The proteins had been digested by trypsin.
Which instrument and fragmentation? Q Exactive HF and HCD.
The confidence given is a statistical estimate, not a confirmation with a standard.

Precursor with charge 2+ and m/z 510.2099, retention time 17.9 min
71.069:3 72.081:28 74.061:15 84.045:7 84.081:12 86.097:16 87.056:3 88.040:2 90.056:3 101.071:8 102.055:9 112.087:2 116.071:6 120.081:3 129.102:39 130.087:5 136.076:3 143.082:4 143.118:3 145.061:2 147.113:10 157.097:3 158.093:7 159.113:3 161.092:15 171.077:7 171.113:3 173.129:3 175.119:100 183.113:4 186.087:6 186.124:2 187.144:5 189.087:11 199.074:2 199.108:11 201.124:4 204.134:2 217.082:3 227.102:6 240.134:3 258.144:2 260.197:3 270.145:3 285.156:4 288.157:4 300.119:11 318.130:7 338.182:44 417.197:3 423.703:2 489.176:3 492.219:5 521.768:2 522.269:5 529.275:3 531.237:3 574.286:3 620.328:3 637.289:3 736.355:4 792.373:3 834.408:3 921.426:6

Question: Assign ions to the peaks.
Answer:
y1: 175.119
y2: 338.182
immonium V: 72.081
a2: 161.092
a1: 74.061
b2: 189.087
b3-18: 300.119
immonium E: 102.055
b2-18: 171.077
immonium E-18: 84.045
b3: 318.130
y1-17: 158.093
immonium Y: 136.076
y3: 489.176
b4: 417.197
internal-SE: 217.082
b5: 531.237
immonium N: 87.056
immonium R-17: 112.087

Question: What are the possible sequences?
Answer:
1. TSEVNC[+47.9847]YR (strong)